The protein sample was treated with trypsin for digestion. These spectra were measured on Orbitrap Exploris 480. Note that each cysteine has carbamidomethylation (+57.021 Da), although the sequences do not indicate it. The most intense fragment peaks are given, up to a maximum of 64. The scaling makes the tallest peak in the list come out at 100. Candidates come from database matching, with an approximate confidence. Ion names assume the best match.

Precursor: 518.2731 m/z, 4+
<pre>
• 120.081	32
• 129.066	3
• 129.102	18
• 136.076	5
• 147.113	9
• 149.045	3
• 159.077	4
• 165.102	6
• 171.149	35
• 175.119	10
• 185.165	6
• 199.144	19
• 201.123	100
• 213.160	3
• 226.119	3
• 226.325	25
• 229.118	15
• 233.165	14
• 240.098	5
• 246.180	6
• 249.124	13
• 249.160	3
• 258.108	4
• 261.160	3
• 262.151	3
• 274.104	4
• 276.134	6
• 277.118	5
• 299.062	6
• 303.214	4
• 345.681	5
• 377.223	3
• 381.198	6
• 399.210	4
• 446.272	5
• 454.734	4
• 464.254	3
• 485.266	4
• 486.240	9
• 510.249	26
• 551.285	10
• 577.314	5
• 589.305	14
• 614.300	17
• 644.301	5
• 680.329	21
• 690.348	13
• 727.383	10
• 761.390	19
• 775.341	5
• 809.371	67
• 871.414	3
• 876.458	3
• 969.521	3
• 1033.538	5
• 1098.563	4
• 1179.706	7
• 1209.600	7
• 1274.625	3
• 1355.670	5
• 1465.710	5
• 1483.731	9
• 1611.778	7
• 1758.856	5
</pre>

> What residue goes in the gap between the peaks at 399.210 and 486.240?
A gap of 87.030 fits serine (S), residue mass 87.032.

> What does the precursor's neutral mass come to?
Result 2069.063 Da; calc: (m/z − 1.00728) × 4.

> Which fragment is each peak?
175.119	y1
262.151	y2
399.210	y3
486.240	y4
614.300	y5
727.383	y6
969.521	y8
485.266	y8²⁺
1098.563	y9
1355.670	y11
1483.731	y12
1611.778	y13
1758.856	y14
199.144	b2
381.198	y3-H2O
1209.600	y10-NH3
1465.710	y12-H2O
871.414	y14-NH3²⁺
171.149	a2
120.081	immonium F

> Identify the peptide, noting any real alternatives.
VVIFQQEQENKIQSHSR, 0.99

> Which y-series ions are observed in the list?
y1, y2, y3, y4, y5, y6, y8, y9, y11, y12, y13 and y14.